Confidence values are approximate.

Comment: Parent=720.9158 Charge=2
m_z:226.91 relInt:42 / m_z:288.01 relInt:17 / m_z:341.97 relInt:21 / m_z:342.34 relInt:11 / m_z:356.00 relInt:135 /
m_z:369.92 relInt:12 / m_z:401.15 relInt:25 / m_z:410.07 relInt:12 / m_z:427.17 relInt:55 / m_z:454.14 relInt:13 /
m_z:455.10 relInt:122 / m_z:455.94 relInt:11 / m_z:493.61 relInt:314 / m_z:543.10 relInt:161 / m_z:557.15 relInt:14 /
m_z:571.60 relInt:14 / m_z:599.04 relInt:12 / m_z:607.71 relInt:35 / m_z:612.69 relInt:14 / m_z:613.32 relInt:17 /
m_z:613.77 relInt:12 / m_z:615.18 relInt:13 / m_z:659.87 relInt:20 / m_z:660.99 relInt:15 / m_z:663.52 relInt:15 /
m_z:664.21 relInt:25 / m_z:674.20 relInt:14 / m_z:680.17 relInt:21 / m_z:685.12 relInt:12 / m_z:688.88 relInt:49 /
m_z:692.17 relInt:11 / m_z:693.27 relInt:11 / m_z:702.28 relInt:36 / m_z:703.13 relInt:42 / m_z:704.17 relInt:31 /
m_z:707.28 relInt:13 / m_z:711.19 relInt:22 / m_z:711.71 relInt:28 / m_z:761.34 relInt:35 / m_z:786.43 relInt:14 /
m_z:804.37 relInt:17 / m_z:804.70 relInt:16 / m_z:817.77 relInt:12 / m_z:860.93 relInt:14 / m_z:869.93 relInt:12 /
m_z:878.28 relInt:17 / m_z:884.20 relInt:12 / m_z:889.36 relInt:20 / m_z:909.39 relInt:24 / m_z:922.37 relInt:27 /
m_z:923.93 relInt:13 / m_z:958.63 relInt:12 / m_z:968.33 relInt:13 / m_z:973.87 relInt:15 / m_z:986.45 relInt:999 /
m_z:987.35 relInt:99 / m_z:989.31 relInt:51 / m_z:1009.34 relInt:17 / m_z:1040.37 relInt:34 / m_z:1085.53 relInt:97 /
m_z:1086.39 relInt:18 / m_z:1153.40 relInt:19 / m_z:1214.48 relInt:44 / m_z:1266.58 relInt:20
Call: LLEVPQGM(ox)GVILR
Reliability: 0.99
Not ruled out: -
Molecular formula: C64H113N17O18S | Precursor error: +0.0 ppm | Explained intensity: 74% | Bonds covered: 6 of 12 | Measured neutral mass: 1439.817 Da | Residues whose order the peaks leave open: P5-Q6, G7-V10, I11-R13
Peaks accounted for:
m_z:226.91 relInt:42 annotation:b2 / m_z:288.01 relInt:17 annotation:none / m_z:341.97 relInt:21 annotation:none / m_z:342.34 relInt:11 annotation:none / m_z:356.00 relInt:135 annotation:b3 /
m_z:369.92 relInt:12 annotation:none / m_z:401.15 relInt:25 annotation:y3 / m_z:410.07 relInt:12 annotation:none / m_z:427.17 relInt:55 annotation:a4 / m_z:454.14 relInt:13 annotation:none /
m_z:455.10 relInt:122 annotation:b4 / m_z:455.94 relInt:11 annotation:b4 isotope / m_z:493.61 relInt:314 annotation:y9++ / m_z:543.10 relInt:161 annotation:y10++ / m_z:557.15 relInt:14 annotation:none /
m_z:571.60 relInt:14 annotation:none / m_z:599.04 relInt:12 annotation:none / m_z:607.71 relInt:35 annotation:y11++ / m_z:612.69 relInt:14 annotation:none / m_z:613.32 relInt:17 annotation:none /
m_z:613.77 relInt:12 annotation:none / m_z:615.18 relInt:13 annotation:none / m_z:659.87 relInt:20 annotation:none / m_z:660.99 relInt:15 annotation:none / m_z:663.52 relInt:15 annotation:none /
m_z:664.21 relInt:25 annotation:y12++ / m_z:674.20 relInt:14 annotation:none / m_z:680.17 relInt:21 annotation:b6 / m_z:685.12 relInt:12 annotation:none / m_z:688.88 relInt:49 annotation:none /
m_z:692.17 relInt:11 annotation:none / m_z:693.27 relInt:11 annotation:none / m_z:702.28 relInt:36 annotation:none / m_z:703.13 relInt:42 annotation:none / m_z:704.17 relInt:31 annotation:none /
m_z:707.28 relInt:13 annotation:none / m_z:711.19 relInt:22 annotation:none / m_z:711.71 relInt:28 annotation:p-H2O++ / m_z:761.34 relInt:35 annotation:y7 / m_z:786.43 relInt:14 annotation:none /
m_z:804.37 relInt:17 annotation:none / m_z:804.70 relInt:16 annotation:none / m_z:817.77 relInt:12 annotation:none / m_z:860.93 relInt:14 annotation:none / m_z:869.93 relInt:12 annotation:none /
m_z:878.28 relInt:17 annotation:none / m_z:884.20 relInt:12 annotation:none / m_z:889.36 relInt:20 annotation:none / m_z:909.39 relInt:24 annotation:none / m_z:922.37 relInt:27 annotation:none /
m_z:923.93 relInt:13 annotation:none / m_z:958.63 relInt:12 annotation:none / m_z:968.33 relInt:13 annotation:none / m_z:973.87 relInt:15 annotation:none / m_z:986.45 relInt:999 annotation:y9 /
m_z:987.35 relInt:99 annotation:y9 isotope / m_z:989.31 relInt:51 annotation:none / m_z:1009.34 relInt:17 annotation:none / m_z:1040.37 relInt:34 annotation:b10 / m_z:1085.53 relInt:97 annotation:y10 /
m_z:1086.39 relInt:18 annotation:y10 isotope / m_z:1153.40 relInt:19 annotation:none / m_z:1214.48 relInt:44 annotation:y11 / m_z:1266.58 relInt:20 annotation:none

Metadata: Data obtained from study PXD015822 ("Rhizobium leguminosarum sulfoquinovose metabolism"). Sample source (organism): Rhizobium cf. leguminosarum. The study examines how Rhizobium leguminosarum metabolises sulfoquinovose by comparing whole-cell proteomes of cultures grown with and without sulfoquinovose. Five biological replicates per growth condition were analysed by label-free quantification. Sample conditions: material: whole cell lysate; treatment: sulfoquinovose. The digestion used trypsin. Acquired on LTQ Orbitrap Elite with CID. The fragment scans are low resolution (about ±0.5 m/z).